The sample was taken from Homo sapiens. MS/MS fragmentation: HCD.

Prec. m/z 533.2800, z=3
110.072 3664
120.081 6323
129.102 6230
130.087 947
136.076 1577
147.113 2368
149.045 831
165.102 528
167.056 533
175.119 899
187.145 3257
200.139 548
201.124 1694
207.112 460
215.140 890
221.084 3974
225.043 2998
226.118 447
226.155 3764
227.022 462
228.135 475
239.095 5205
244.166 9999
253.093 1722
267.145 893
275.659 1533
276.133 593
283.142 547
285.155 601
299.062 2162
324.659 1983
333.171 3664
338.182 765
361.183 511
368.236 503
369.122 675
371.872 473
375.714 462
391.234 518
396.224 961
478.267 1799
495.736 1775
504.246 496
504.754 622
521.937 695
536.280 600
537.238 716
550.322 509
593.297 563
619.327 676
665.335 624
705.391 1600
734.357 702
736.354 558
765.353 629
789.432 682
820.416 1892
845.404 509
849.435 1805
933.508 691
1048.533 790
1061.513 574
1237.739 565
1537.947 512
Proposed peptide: KNGIHDLDNISFPK (prob. 90%)
Mods: none
Mass error: -4.9 ppm
Intensity explained: 61%
Protein match: Proteasome subunit beta type-2 (PSMB2, P49721)
Organism: Homo sapiens
Precursor neutral mass: 1596.818 Da
Explained peaks: 147.113 y1+; 244.166 y2+; 391.234 y3+; 478.267 y4+; 705.391 y6+; 820.416 y7+; 933.508 y8+; 1048.533 y9+; 593.297 y10++; 275.659 b5++; 665.335 b6+; 333.171 b6++; 504.246 b9++; 129.102 y1-H2O+; 130.087 y1-NH3+; 226.155 y2-H2O+; 226.118 b2-NH3+; 283.142 b3-NH3+; 396.224 b4-NH3+; 267.145 b5-NH3++; 324.659 b6-NH3++; 495.736 b9-NH3++; 200.139 internal-NI-CO; 201.124 internal-IS; 228.135 internal-NI; 253.093 internal-HD; 285.155 internal-NGI; 110.072 imm. H; 120.081 imm. F